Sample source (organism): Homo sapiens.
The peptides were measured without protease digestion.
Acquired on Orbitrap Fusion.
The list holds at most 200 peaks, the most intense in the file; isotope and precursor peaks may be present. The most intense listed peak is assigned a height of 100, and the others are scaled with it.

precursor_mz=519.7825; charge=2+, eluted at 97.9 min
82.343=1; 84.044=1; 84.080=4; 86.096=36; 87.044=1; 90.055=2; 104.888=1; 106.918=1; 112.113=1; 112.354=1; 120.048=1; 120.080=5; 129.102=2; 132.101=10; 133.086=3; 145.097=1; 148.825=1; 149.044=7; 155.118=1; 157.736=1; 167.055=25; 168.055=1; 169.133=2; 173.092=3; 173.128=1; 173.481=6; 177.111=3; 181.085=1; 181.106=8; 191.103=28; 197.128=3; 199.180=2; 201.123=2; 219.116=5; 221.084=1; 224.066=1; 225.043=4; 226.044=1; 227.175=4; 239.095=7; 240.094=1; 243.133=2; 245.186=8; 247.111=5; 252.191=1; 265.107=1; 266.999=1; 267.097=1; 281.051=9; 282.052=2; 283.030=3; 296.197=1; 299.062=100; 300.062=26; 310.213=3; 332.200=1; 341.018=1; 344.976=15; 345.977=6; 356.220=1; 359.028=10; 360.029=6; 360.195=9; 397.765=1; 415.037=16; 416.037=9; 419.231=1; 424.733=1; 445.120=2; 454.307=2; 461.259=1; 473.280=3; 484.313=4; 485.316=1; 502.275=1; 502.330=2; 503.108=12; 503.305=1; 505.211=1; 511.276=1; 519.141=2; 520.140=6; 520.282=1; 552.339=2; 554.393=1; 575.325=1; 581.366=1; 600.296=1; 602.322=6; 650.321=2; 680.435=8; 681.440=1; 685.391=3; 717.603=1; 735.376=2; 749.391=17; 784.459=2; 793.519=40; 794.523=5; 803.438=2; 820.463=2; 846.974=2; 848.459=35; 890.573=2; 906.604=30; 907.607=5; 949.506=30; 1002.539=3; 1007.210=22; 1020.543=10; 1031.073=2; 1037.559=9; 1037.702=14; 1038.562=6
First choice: M(+15.99)VLLEFVTA
Confidence in the match: confident
Molecular formula: C48H79N9O14S; Calculated mass: 1037.5467 Da; Matched intensity: 27%; Backbone bonds with an ion: 7 of 8; Protein match: Green fluorescent protein (GFP, P42212); Species: Aequorea victoria; Observed mass: 1037.550 Da; Stretches of unproven order: M1-V2
Interpreted peaks: 84.044 E-H2O immonium, 86.096 L/I immonium, 90.055 y1, 120.048 a1, 120.080 F immonium, 173.092 y2-H2O, 191.103 y2, 219.116 a2, 247.111 b2, 296.197 b3-CH4SO, 332.200 a3, 356.220 internal-LLE, 360.195 b3, 419.231 y4-H2O, 473.280 b4, 602.322 b5, 685.391 b6-CH4SO, 749.391 b6, 784.459 b7-CH4SO, 820.463 a7, 848.459 b7, 949.506 b8
Probable co-eluting peptide: KLLEPVLLL, charge 2, m/z 519.35; its peaks: 132.101 y1, 245.186 y2, 484.313 b4, 554.393 y5, 581.366 b5, 680.435 b6, 793.519 b7, 906.604 b8